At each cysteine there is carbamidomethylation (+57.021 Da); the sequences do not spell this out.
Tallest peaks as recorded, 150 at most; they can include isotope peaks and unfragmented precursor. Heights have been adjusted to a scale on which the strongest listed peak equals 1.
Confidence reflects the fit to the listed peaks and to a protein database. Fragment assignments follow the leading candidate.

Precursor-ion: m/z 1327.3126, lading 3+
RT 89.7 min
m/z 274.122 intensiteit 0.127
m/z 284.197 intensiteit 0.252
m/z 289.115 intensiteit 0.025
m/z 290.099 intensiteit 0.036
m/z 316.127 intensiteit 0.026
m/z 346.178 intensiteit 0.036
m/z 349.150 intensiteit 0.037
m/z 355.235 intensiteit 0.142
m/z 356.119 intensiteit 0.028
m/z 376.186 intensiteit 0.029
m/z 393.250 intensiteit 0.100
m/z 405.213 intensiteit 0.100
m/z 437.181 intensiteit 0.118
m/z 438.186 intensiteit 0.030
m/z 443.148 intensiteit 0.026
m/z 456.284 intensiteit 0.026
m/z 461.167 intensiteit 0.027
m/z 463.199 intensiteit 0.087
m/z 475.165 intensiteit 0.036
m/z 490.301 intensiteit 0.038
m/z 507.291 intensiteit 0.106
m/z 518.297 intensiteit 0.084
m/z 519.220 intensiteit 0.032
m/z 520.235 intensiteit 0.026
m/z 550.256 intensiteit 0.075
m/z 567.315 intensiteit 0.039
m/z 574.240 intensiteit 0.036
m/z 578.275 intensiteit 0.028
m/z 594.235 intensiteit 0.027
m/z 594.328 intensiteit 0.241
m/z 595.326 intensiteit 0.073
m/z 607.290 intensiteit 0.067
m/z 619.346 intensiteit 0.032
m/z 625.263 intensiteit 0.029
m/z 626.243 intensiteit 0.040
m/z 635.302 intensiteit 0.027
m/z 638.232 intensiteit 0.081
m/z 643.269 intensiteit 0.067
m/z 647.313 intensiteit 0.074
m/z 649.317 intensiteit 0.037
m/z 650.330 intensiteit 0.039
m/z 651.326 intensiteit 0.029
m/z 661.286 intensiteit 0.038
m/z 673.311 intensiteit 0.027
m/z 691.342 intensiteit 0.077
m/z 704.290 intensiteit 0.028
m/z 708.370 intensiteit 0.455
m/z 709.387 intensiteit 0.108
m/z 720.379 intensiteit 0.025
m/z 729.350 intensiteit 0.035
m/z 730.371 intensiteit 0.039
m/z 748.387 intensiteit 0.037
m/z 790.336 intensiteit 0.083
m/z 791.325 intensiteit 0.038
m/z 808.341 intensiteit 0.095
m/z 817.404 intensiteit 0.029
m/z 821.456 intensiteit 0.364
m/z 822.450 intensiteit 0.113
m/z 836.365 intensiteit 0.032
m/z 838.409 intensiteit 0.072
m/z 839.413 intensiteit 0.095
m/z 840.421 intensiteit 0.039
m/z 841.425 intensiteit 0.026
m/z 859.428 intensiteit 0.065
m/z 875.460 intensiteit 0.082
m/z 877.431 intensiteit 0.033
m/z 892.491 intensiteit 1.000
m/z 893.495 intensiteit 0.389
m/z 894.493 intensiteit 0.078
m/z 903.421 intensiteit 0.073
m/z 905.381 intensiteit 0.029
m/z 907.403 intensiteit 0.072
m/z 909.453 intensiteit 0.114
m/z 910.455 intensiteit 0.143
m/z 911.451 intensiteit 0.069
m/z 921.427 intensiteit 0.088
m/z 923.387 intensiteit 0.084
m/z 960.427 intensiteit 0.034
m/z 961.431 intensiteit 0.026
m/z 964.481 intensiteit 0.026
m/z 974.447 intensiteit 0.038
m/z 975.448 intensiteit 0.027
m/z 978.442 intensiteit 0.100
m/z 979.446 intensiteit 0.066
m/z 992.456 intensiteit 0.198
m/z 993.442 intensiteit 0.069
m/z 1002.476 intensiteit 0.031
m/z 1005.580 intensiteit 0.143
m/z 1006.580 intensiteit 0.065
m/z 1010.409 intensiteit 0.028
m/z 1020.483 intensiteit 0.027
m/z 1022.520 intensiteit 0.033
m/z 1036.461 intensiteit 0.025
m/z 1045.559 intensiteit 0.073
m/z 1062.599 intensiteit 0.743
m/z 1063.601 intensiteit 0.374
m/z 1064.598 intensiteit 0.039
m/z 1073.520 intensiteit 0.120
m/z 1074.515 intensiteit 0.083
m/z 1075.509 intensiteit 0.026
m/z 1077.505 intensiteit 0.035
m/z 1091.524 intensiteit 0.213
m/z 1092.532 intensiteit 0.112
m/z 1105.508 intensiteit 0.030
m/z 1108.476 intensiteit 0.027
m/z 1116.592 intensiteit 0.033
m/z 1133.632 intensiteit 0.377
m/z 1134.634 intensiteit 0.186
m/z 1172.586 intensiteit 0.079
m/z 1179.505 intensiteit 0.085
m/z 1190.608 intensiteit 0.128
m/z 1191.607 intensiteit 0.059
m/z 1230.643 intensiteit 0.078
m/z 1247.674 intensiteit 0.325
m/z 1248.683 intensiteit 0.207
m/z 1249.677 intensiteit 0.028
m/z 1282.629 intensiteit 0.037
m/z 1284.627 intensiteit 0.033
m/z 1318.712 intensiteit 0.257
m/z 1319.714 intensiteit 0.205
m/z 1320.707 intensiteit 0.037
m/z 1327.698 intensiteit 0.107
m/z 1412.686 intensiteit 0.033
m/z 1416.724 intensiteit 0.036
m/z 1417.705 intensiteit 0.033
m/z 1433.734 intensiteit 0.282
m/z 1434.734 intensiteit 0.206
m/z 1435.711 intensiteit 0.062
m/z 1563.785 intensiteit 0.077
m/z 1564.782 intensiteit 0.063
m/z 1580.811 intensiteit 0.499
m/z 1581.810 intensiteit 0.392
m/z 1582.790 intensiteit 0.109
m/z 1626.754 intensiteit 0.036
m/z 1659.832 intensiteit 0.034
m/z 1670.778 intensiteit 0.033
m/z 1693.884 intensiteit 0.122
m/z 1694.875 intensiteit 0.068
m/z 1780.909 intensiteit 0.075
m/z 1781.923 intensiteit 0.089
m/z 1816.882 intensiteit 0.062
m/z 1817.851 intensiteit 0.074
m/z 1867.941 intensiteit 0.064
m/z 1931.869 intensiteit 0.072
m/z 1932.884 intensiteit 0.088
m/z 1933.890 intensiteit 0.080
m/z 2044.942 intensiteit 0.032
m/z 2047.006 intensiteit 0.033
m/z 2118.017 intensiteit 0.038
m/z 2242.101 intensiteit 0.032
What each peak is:
y3 +FVK	393.250
y4 +N	507.291
y5 +S	594.328
y6 +N	708.370
y7 +L	821.456
y8 +A	892.491
y9 +I	1005.580
y10 +G	1062.599
y11 +A	1133.632
y11++	567.315
y12 +N	1247.674
y13 +A	1318.712
y14 +D	1433.734
y15 +F	1580.811
y16 +I	1693.884
y17 +S	1780.909
y18 +S	1867.941
b3 +GIL	284.197
b4 +A	355.235
b5 +Y	518.297
b6 +T	619.346
b7 +E	748.387
b8 +E	877.431
b9 +D	992.456
b10 +V	1091.524
b11 +V	1190.608
b15	1626.754
y6-NH3	691.342
y6-NH3++	346.178
y8-NH3	875.460
y10-NH3	1045.559
y11-NH3	1116.592
y12-NH3	1230.643
y14-NH3	1416.724
y15-NH3	1563.785
b7-H2O	730.371
b8-H2O	859.428
b9-H2O	974.447
b10-H2O	1073.520
b11-H2O	1172.586
a5	490.301
int. SNS	289.115
int. SSD	290.099
int. NSN	316.127
int. SNF	349.150
int. DFI	376.186
int. TEED	475.165
y5 isotope	595.326
y8 isotope	893.495
y8 2nd isotope	894.493
b9-H2O isotope	975.448
y9 isotope	1006.580
y10 isotope	1063.601
y10 2nd isotope	1064.598
b10-H2O isotope	1074.515
b10-H2O 2nd isotope	1075.509
b10 isotope	1092.532
y11 isotope	1134.634
b11 isotope	1191.607
y12 isotope	1248.683
y12 2nd isotope	1249.677
y13 isotope	1319.714
y13 2nd isotope	1320.707
y14 isotope	1434.734
y15-NH3 isotope	1564.782
y15 isotope	1581.810
y16 isotope	1694.875
y17 isotope	1781.923
Proposed sequence: GILAYTEEDVVSSDFIGDSNSSIFDANAGIALNSNFVK (99%)
Modified residues: none
Formula: C175H267N43O63
Calculated monoisotopic mass: 3978.9011 Da
Intensity explained: 70%
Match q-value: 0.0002
Protein match: Glyceraldehyde-3-phosphate dehydrogenase (DPMN_123012, A0A9D4GTI0)
Organism: Dreissena polymorpha
Order not shown by the fragments: G1-L3, S12-F15, I16-N20, F36-K38

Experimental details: The sample was sourced from Dreissena polymorpha. The proteins underwent trypsin digestion. The mass spectrometer used for acquisition was Q Exactive.